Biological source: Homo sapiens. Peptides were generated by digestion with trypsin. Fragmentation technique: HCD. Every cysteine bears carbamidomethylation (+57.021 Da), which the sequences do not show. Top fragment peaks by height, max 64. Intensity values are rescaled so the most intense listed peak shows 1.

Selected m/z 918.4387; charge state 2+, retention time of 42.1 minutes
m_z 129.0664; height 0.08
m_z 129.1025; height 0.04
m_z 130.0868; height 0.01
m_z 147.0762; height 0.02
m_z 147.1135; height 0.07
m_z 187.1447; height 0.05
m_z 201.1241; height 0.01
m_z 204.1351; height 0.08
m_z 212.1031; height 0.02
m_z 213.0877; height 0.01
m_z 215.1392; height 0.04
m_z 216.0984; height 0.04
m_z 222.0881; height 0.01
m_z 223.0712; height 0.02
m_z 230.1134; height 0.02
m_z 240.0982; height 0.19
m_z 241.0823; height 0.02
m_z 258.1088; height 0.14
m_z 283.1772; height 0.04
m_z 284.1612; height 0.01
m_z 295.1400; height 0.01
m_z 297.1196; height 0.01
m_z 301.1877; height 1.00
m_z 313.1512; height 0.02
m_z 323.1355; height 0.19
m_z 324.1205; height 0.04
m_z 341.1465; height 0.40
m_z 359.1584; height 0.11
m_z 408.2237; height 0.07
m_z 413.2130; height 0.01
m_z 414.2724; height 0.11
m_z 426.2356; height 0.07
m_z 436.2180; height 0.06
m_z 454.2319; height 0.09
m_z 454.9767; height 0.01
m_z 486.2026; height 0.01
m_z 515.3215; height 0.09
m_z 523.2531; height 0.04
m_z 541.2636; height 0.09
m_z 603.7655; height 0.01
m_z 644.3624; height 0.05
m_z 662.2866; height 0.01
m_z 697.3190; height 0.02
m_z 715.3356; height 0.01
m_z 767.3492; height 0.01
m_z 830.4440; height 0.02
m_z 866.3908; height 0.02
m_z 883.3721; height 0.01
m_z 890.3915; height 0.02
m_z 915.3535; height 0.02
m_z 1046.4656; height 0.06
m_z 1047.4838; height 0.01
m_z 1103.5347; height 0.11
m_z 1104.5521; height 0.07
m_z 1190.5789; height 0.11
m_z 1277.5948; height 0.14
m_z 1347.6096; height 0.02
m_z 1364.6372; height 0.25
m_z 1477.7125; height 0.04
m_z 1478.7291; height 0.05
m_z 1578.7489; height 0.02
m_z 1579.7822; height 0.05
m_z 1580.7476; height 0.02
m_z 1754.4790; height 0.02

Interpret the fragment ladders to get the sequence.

The precursor, m/z 918.4387 with charge state 2+, has neutral mass 1834.863 Da.

y ladder as read from the C-terminus, with water plus a proton (19.018) as the base:
y1 147.1135: +128.0957 = K
y2 204.1351: +57.0216 = G
y3 301.1877: +97.0526 = P
y4 414.2724: +113.0847 = L/I
y5 515.3215: +101.0491 = T
y6 644.3624: +129.0409 = E
y7 830.4440: +186.0816 = W
y ion 1103.5347: +273.0907 = a gap (residues unknown)
y ion 1190.5789: +87.0442 = S
y ion 1277.5948: +87.0159 = S
y ion 1364.6372: +87.0424 = S
y ion 1477.7125: +113.0753 = L/I
Beyond the last y ion, up to the whole peptide (MH+): 358.16 = a gap (residues unknown)

Reading from the N-terminal end, the b series starts at a proton (1.007):
b2 258.1088: +257.1015 = maybe A + W, or C(+57.02) + P, or E + Q; order not shown
b3 359.1584: +101.0496 = T

What the steps support is <257.1015>TLSSS<273.0907>WETLPGK; they leave the rest open. Read L as L or I.

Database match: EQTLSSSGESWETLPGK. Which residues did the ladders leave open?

Gap 257.1015 -> EQ (257.101)
Gap 273.0907 -> GES (273.096)
Peptide mass: 1834.858 Da (calculated).

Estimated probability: 0.99
Fragment assignments:
y(1) 147.1135
y(2) 204.1351
y(3) 301.1877
y(4) 414.2724
y(5) 515.3215
y(6) 644.3624
y(7) 830.4440
y(10) 1103.5347
y(11) 1190.5789
y(12) 1277.5948
y(13) 1364.6372
y(14) 1477.7125
b(2) 258.1088
b(3) 359.1584
y(1)-H2O 129.1025
y(1)-NH3 130.0868
y(3)-H2O 283.1772
y(3)-NH3 284.1612
y(13)-NH3 1347.6096
b(2)-H2O 240.0982
b(2)-NH3 241.0823
b(3)-H2O 341.1465
b(4)-H2O 454.2319
b(5)-H2O 541.2636
b(7)-H2O 715.3356
a(2) 230.1134
internal-TL-CO 187.1447
internal-LS 201.1241
internal-TL 215.1392